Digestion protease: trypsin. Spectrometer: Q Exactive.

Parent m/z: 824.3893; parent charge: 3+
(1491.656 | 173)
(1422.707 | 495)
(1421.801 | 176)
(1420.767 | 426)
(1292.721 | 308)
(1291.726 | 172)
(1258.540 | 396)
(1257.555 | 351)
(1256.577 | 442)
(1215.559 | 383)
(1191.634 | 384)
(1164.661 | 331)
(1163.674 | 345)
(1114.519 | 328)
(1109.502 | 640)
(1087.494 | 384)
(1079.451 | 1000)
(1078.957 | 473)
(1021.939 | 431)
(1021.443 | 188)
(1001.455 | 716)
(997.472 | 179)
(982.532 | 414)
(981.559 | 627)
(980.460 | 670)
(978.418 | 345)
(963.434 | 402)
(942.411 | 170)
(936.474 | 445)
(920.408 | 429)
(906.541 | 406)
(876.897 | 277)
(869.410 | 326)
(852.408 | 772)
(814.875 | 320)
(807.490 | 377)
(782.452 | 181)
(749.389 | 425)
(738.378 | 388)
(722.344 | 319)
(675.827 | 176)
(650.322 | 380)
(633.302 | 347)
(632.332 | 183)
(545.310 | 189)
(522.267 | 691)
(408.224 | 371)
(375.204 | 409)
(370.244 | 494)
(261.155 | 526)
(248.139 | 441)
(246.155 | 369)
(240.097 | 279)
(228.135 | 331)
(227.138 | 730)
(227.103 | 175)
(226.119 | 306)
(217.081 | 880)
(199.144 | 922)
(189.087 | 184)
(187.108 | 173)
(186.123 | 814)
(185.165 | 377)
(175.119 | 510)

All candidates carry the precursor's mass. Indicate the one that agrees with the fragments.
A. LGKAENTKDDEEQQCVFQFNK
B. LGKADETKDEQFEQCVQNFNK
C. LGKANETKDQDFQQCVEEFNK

The peptide is LGKADETKDEQFEQCVQNFNK (B). Looking at matched b and y ions, we get 3 for A, 11 for B and 3 for C.

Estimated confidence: very high
Assignments: 261.16 [y2], 370.24 [b4], 375.20 [y6(2+)], 408.22 [y3], 522.27 [y4], 633.30 [y5-NH3], 650.32 [y5], 749.39 [y6], 852.41 [y7], 920.41 [y15-H2O(2+)], 963.43 [y8-NH3], 980.46 [y8], 1109.50 [y9], 1256.58 [y10]